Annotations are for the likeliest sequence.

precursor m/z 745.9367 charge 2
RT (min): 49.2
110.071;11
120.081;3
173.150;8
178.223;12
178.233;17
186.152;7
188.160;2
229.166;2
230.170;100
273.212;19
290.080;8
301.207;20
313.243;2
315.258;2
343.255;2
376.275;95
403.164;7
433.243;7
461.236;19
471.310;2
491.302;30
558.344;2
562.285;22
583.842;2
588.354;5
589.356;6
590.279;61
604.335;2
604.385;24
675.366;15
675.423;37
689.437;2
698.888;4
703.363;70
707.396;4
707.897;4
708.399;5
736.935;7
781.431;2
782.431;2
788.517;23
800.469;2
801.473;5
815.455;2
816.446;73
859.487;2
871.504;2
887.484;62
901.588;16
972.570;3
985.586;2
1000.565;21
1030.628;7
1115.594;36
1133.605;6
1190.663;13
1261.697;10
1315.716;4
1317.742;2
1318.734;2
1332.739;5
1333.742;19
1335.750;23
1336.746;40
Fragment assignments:
  376.275 y1 +K(tmt)
  491.302 y2 +D
  604.385 y3 +I
  675.423 y4 +A
  901.588 y6 +LL
  1030.628 y7 +E
  1190.663 y8 +C(cam)
  301.207 b1 +(tmt)-A
  461.236 b2 +C(cam)
  590.279 b3 +E
  703.363 b4 +L
  816.446 b5 +L
  887.484 b6 +A
  1000.565 b7 +I
  1115.594 b8 +D
  273.212 a1
  433.243 a2
  562.285 a3
  675.366 a4
  859.487 a6
  972.570 a7
  736.935 p-18^2+
  290.080 internal C(cam)E
  403.164 internal C(cam)EL
  230.170 whole tag
Peptide candidates: {"(tmt)-AC(cam)ELLAIDK(tmt)": "very strong, 99%"}
Matched intensity: 75%; Bonds covered: 8 of 8; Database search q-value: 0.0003; Protein match: DNA fragmentation factor subunit alpha (Dffa, A0ABK0LL66); Protein positions: 46-54; Protein's organism: Rattus norvegicus; Order not fixed by the main ion series: none

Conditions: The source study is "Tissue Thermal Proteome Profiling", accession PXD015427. The sample was taken from Rattus norvegicus. Proteins were cut into peptides with trypsin. Precursors were fragmented using HCD; instrument: Q Exactive.